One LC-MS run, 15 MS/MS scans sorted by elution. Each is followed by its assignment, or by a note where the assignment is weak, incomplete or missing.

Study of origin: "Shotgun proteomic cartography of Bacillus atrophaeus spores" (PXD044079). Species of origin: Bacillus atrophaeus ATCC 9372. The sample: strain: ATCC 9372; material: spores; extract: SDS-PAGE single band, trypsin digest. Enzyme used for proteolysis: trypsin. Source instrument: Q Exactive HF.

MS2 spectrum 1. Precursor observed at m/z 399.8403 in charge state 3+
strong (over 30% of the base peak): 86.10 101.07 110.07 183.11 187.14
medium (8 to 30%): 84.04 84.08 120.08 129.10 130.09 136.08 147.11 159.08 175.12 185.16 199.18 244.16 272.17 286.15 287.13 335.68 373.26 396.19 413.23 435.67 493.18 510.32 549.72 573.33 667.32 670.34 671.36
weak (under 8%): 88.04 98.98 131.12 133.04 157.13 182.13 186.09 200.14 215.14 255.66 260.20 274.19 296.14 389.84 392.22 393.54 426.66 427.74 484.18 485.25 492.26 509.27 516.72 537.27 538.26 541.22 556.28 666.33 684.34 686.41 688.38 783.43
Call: VLDVNEGEER plus a calcium ion in place of two protons (+37.947 Da), site not determined
P(correct): 90%
Fragment annotation: immonium E-H2O 84.04, immonium L/I 86.10, immonium D 88.04, y1 175.12, a2 185.16, y2-H2O 286.15, y2-NH3 287.13, y7-H2O²⁺ 426.66, y7²⁺ 435.67, y8-H2O²⁺ 484.18, y8²⁺ 493.18, y9²⁺ 549.72, b6 670.34

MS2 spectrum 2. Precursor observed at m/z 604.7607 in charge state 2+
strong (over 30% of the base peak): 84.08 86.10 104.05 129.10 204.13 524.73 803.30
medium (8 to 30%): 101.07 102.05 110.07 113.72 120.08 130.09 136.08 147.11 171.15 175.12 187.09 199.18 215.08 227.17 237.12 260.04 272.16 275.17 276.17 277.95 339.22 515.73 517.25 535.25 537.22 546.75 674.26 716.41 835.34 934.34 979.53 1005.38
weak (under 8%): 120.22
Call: unidentified

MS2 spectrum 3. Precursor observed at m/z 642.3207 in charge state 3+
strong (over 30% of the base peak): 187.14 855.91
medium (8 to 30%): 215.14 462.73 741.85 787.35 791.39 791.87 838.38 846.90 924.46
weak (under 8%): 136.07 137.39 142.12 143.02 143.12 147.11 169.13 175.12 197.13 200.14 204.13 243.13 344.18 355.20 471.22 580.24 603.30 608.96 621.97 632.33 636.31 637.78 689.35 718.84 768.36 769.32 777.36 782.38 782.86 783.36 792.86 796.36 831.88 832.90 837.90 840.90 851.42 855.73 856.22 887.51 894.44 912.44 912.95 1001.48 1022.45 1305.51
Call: no confident match

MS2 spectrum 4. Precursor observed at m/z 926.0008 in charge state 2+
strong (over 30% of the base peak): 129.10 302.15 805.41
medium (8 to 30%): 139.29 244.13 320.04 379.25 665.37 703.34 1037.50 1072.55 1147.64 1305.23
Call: LKHSQALANALGTDKPW via the M+1 peak
P(correct): 90%
Explained intensity: 61%
Fragment annotation: int(DK) 244.13, y2 302.15, b3 379.25, b6 665.37, y6 703.34, y10 1072.55, b11 1147.64

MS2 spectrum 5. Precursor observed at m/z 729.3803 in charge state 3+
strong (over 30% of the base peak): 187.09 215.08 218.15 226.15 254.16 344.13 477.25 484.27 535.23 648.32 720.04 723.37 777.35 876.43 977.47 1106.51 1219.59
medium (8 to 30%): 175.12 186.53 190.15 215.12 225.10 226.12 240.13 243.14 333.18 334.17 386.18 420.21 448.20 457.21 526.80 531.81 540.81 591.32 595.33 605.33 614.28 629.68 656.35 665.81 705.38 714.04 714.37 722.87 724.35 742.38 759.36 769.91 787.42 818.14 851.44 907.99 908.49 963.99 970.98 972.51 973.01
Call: M(+15.99)IE(-18.01)IEKPKIETVEISDDAK
P(correct): 75%
Fragment annotation: y2 218.15, int(KP) 226.15, y3 333.18, b7²⁺ 420.21, y4 448.20, b8²⁺ 484.27, b9-H2O²⁺ 531.81, y5 535.23, b9²⁺ 540.81, b10²⁺ 605.33, b5 614.28, y6 648.32, b12²⁺ 705.38, y13-NH3²⁺ 714.37, y13²⁺ 722.87, precursor-H2O³⁺ 723.37, b6 742.38, y7-H2O 759.36, b13²⁺ 769.91, y7 777.35, y15²⁺ 851.44, y8 876.43, y16²⁺ 907.99, y16²⁺ isotope 908.49, y9 977.47, y10 1106.51, y11 1219.59

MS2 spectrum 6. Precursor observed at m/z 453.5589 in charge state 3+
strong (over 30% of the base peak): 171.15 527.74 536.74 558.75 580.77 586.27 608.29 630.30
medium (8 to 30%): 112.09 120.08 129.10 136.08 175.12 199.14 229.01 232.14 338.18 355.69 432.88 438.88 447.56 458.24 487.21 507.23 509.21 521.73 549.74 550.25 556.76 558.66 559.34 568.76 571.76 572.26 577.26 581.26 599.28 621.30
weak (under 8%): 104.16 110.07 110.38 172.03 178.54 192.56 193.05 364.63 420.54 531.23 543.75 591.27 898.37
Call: VVVTLTSYPEGR plus a calcium ion in place of two protons (+37.947 Da), site not determined
P(correct): 35%
Fragment annotation: immonium R-NH3 112.09, immonium Y 136.08, a2 171.15, y1 175.12, b2 199.14, y2 232.14, y11³⁺ 420.54, precursor-H2O³⁺ 447.56, y9²⁺ 531.23, y10-H2O²⁺ 571.76, y10-NH3²⁺ 572.26, y10²⁺ 580.77, y11-H2O²⁺ 621.30, y11²⁺ 630.30

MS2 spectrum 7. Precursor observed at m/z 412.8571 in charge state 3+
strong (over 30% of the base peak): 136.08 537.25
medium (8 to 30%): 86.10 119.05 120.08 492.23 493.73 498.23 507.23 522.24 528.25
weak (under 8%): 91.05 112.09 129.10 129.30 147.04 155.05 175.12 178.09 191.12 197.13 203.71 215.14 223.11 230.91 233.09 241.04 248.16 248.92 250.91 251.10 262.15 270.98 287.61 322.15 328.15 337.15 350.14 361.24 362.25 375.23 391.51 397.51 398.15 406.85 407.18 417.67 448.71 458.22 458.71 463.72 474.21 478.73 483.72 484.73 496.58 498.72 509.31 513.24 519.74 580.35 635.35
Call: YSALEPYISR with a calcium ion in place of two protons (+37.947 Da); the site is not settled
P(correct): 90%
Fragment annotation: immonium L/I 86.10, immonium R-NH3 112.09, immonium Y 136.08, y1 175.12, a2 223.11, b2-H2O 233.09, b2 251.10, y2 262.15, y3 375.23, precursor-H2O³⁺ 406.85, precursor-NH3³⁺ 407.18, y7²⁺ 458.22, y8-H2O²⁺ 484.73, y8²⁺ 493.73, y9-H2O²⁺ 528.25, y9²⁺ 537.25, y5 635.35

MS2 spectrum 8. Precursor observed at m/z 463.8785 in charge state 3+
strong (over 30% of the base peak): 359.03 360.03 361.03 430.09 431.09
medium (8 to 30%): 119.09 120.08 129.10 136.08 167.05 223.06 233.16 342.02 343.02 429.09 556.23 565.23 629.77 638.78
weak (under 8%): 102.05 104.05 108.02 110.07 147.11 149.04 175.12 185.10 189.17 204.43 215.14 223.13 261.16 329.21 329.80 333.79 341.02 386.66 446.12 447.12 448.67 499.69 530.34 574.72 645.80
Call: unknown

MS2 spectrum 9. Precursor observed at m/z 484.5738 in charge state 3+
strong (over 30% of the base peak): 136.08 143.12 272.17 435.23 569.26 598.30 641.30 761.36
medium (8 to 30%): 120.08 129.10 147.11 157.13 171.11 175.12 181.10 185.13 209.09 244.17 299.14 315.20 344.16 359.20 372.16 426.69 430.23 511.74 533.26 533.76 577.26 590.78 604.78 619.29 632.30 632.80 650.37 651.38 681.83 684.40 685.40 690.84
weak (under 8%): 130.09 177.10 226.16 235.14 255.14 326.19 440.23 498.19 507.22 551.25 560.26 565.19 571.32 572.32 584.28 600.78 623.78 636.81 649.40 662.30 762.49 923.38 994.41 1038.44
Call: AVNATVISLDDAPK with a calcium ion in place of two protons (+37.947 Da) (unlocalised)
P(correct): 90%
Fragment annotation: y1-H2O 129.10, y1-NH3 130.09, a2 143.12, y1 147.11, b2 171.11, y2-H2O 226.16, y2 244.17, y3 315.20, y4 430.23, y5-H2O 565.19, y11²⁺ 584.28, y12-H2O²⁺ 632.30, y12-NH3²⁺ 632.80, y12²⁺ 641.30, b7-H2O 651.38, y13-H2O²⁺ 681.83, y13²⁺ 690.84

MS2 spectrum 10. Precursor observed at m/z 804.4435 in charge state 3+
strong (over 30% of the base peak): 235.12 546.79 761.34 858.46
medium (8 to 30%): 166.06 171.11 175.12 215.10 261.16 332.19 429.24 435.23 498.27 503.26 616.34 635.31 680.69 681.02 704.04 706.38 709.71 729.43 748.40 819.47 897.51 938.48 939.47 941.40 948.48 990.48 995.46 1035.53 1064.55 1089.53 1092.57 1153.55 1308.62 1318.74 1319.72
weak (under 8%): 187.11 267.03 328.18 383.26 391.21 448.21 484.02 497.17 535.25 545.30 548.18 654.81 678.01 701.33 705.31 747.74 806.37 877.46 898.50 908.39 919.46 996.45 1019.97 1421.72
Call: AVLPHGVTTIITDPHEIANVAGGK via the M+1 peak
P(correct): 90%
Explained intensity: 39%
Fragment annotation: b2 171.11, y2-NH3 187.11, y3 261.16, y4 332.19, int(PHGV) 391.21, y10²⁺ 498.27, y6 545.30, y11²⁺ 546.79, y7 616.34, y21³⁺ 709.71, y8 729.43, y9 858.46, y11 1092.57, b13 1318.74, y14 1421.72

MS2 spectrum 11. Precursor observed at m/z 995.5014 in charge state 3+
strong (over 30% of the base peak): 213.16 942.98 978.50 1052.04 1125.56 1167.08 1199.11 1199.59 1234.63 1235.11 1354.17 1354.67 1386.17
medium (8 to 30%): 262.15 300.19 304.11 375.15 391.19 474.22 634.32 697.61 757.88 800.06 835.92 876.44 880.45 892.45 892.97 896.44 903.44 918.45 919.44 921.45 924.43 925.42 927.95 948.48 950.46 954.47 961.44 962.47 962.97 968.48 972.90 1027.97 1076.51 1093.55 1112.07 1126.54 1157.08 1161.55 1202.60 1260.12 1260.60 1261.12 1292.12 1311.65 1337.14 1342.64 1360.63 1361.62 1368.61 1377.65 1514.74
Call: VISTDAFM(+15.99)FATIRPNNIEALEKDESR via the M+1 peak
P(correct): 99%
Explained intensity: 58%
Fragment annotation: b2 213.16, y2 262.15, b3 300.19, int(STD) 304.11, int(STDA) 375.15, y3 391.19, y5 634.32, y13²⁺ 757.88, y14²⁺ 835.92, y7 876.44, y16²⁺ 942.98, y17²⁺ 978.50, y18²⁺ 1052.04, y9 1076.51, y19²⁺ 1125.56, b21-NH3²⁺ 1167.08, y20²⁺ 1199.11, y21²⁺ 1234.63, y22-CH4SO²⁺ 1260.12, y22²⁺ 1292.12, y23²⁺ 1342.64, y24-CH4SO²⁺ 1354.17, y24-CH4SO²⁺ isotope 1354.67, y24-NH3²⁺ 1377.65, y24²⁺ 1386.17, y13 1514.74

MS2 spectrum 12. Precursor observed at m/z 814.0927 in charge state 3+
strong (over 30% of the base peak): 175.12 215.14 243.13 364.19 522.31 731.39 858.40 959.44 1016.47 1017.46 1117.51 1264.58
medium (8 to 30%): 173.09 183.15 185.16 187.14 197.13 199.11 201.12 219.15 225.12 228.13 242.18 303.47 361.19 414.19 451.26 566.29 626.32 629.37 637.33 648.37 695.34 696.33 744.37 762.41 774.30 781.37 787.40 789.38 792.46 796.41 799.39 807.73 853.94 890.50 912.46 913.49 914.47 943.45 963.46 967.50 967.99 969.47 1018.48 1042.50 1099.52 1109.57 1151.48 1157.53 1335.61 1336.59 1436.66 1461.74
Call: ELLKYDKITAFTGTYEDYLR via the M+1 peak
P(correct): 90%
Explained intensity: 47%
Fragment annotation: int(TA) 173.09, y1 175.12, a2 215.14, b2-H2O 225.12, int(LK) 242.18, b2 243.13, y3 451.26, y4 566.29, b5-H2O 629.37, y5 695.34, b6 762.41, precursor-H2O³⁺ 807.73, y6 858.40, b7 890.50, y7 959.44, y16-H2O²⁺ 969.47, y8 1016.47, y17²⁺ 1042.50, y9-H2O 1099.52, y9 1117.51, y10 1264.58, y11 1335.61, y12 1436.66

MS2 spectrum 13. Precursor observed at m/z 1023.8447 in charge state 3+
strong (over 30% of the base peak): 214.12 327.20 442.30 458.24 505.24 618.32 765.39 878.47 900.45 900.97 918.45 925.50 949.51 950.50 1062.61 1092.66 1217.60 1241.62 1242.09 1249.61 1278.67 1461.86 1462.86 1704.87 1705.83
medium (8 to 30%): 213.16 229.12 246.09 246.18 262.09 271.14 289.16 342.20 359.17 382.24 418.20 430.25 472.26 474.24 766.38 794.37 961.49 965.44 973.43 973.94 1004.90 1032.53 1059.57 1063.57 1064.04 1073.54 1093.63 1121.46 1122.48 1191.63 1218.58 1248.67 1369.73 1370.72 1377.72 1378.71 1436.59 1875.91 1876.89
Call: LVNMIPM(+15.99)QHLGNPDDVSELALFLSENR via the M+1 peak
P(correct): 90%
Lower-ranked matches: LVNM(+15.99)IPMQHLGNPDDVSELALFLSENR via the M+1 peak (5%)
Positional isomers that this scan does not fully resolve.
Explained intensity: 41%
Fragment annotation (first sequence): b2 213.16, int(VN) 214.12, int(NM) 246.09, y2 289.16, b3 327.20, int(NMI) 359.17, y3 418.20, a4 430.25, b4 458.24, y4 505.24, y5 618.32, y6 765.39, y7 878.47, y8 949.51, y10 1191.63, b22-NH3²⁺ 1217.60, y22²⁺ 1249.61, y11 1278.67, y17 1875.91

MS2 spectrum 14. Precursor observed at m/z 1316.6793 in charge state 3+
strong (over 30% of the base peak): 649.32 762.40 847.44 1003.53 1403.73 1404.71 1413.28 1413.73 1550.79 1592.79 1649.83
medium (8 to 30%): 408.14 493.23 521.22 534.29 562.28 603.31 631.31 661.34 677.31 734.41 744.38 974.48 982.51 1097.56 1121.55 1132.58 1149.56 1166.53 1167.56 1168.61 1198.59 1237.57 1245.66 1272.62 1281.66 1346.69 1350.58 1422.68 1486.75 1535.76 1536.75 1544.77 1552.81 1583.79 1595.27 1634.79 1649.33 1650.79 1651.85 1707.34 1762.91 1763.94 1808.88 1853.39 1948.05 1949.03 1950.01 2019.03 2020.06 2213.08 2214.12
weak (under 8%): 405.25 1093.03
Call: LKYEDIPDFPVSTVEGHAGQ(+0.98)LVFGTLEGVSVVAMQGR via the M+1 peak
P(correct): 90%
Explained intensity: 60%
Fragment annotation: b3 405.25, int(YED) 408.14, int(YEDI) 521.22, b4 534.29, y5 562.28, b5-H2O 631.31, b5 649.32, y6 661.34, a6 734.41, b6-H2O 744.38, b6 762.40, y8 847.44, b8 974.48, y10 1003.53, b20²⁺ 1093.03, b9 1121.55, y11 1132.58, b21²⁺ 1149.56, y12 1245.66, b23²⁺ 1272.62, y13 1346.69, y14 1403.73, b12 1404.71, y28²⁺ 1413.73, y30-H2O²⁺ 1535.76, y30²⁺ 1544.77, y15 1550.79, y32²⁺ 1649.83, y33²⁺ 1707.34, y35²⁺ 1853.39, y19 1949.03, y20 2020.06, y22 2214.12

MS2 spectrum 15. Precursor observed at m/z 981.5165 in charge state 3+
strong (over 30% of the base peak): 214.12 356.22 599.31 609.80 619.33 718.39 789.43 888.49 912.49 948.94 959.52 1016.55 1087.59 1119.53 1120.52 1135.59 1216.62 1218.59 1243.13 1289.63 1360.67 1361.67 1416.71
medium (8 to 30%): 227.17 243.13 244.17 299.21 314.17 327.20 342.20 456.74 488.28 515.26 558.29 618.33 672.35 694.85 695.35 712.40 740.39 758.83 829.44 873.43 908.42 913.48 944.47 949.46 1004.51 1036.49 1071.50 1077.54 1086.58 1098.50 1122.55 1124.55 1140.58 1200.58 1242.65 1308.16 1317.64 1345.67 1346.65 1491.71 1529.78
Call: GGVIMDVVNAEQAKIAEEAGAVAVMALER via the M+1 peak
P(correct): 90%
Explained intensity: 39%
Fragment annotation: b3 214.12, b4 327.20, y4 488.28, y5 619.33, b7 672.35, y6 718.39, y7 789.43, y16²⁺ 829.44, y8 888.49, y9 959.52, y10 1016.55, y21-NH3²⁺ 1077.54, y11 1087.59, y22²⁺ 1135.59, y12 1216.62, y24²⁺ 1242.65, y25²⁺ 1308.16, y13 1345.67, y14 1416.71, y15 1529.78